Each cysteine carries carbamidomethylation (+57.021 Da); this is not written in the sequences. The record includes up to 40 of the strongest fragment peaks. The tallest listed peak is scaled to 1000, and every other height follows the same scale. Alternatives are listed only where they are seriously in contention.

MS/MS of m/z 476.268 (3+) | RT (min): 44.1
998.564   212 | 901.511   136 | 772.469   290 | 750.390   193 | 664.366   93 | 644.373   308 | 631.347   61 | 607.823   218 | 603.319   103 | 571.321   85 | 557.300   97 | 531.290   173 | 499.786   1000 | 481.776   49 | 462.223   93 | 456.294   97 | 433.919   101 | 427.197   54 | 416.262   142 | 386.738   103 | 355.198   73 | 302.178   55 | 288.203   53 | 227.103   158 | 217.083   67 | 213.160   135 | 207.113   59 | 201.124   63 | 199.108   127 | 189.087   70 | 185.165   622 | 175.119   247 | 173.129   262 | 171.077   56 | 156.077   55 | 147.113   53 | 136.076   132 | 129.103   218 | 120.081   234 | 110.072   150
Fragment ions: y1+ at 175.119 | y2+ at 288.203 | y3+ at 416.262 | y4+ at 531.290 | y5+ at 644.373 | y6+ at 772.469 | y6++ at 386.738 | y7+ at 901.511 | y8+ at 998.564 | y8++ at 499.786 | y9++ at 557.300 | y10++ at 607.823 | y11++ at 664.366 | b2+ at 213.160 | a2+ at 185.165 | int TD-CO at 189.087 | int PE-CO at 199.108 | int TD at 217.083 | int PE at 227.103 | int PEK at 355.198
Candidates, best first:
1. VITDPEKLDQIR: confident, 99%
Monoisotopic mass: 1425.7827 Da | Intensity explained: 67% | Backbone bonds with an ion: 11 of 11 | Species: Homo sapiens | Precursor neutral mass: 1425.782 Da

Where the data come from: Derived from Homo sapiens. Experimental condition: material: kidney tissue; method: LC-MS/MS, Q Exactive HF. Peptide fragmentation: HCD.